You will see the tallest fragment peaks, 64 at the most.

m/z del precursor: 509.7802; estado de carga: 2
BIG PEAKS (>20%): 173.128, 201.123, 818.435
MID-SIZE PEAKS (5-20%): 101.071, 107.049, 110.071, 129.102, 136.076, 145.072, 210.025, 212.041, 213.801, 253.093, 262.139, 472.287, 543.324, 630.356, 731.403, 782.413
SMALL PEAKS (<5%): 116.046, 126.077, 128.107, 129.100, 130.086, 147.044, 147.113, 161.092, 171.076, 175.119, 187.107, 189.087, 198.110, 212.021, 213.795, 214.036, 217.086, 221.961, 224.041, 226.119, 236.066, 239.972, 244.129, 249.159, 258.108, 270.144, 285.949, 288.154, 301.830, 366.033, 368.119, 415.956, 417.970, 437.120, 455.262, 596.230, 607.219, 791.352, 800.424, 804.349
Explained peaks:
- a2, 173.128
- y8, 818.435
- b2, 201.123
- y6, 630.356
- y7, 731.403
- y4, 472.287
- y5, 543.324
- y1, 175.119
- b3-18, 270.144
- int(ST-18), 171.076
- y4-17, 455.262
- int(VS), 187.107
- y8-18, 800.424
- int(ST), 189.087
- b3, 288.154
- int(ST-28), 161.092
Top candidate: TVSTSAPTVR (99%)
Molecular formula: C42H75N13O16
Intensity explained: 63%
Cleavages seen: 6 of 9
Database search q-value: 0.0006
Protein match: Porphobilinogen deaminase (hemC, P73660)
Protein positions: 2-11
Precursor neutral mass: 1017.546 Da
Residues the ladder does not order: T1-V2, P7-V9

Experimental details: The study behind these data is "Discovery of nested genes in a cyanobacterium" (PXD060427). Sample from Synechocystis sp. PCC 6803. Experimental condition: strain: PCC 6803 wild type; material: cells; genotype: wild type carrying rhamnose-inducible FLAG-tagged protein plasmid; medium: CD medium, high-density cultivation; time: 24 h after rhamnose induction; extract: anti-FLAG co-immunoprecipitation eluate. The digesting enzyme was trypsin. Mass spectrometer: Q Exactive HF. Processing: isotope clusters collapsed and converted to charge 1; other peaks left as measured.